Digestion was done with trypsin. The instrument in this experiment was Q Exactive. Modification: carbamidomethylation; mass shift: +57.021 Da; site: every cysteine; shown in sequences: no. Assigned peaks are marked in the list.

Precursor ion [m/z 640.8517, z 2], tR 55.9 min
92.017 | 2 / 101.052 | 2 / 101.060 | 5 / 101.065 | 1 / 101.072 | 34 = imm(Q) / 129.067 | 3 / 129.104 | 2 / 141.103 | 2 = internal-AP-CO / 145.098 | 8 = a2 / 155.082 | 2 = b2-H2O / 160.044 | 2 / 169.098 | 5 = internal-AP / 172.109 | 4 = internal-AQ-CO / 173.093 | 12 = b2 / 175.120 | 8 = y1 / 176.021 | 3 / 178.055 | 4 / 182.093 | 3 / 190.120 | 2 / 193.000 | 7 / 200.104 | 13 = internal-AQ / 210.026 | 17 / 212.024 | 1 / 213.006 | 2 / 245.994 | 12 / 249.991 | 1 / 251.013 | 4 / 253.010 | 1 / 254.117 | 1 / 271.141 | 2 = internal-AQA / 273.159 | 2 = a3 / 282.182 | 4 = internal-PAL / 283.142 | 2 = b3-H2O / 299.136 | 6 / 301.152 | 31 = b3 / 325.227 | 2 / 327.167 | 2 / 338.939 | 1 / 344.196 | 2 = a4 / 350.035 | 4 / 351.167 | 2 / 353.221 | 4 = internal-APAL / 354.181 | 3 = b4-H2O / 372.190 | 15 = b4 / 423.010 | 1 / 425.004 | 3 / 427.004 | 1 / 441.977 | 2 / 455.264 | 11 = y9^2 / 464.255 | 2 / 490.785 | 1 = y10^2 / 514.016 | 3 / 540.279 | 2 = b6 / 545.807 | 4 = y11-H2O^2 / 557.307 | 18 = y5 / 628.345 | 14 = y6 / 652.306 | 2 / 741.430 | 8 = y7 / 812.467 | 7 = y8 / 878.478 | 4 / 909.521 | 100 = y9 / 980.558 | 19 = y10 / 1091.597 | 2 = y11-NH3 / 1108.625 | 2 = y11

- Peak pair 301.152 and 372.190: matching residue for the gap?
  Delta = 71.038; match: alanine (A) (residue mass 71.037).

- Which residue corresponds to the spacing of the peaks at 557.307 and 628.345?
  The residue mass of alanine (A) is 71.037, which matches the gap of 71.038.

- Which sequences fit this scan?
  1. TAQAPALAPAVDR: 99%

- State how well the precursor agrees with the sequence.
  We calculate m/z 640.8515, so the error is +0.3 ppm.

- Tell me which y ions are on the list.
  y1, y5, y6, y7, y8, y9, y10 and y11.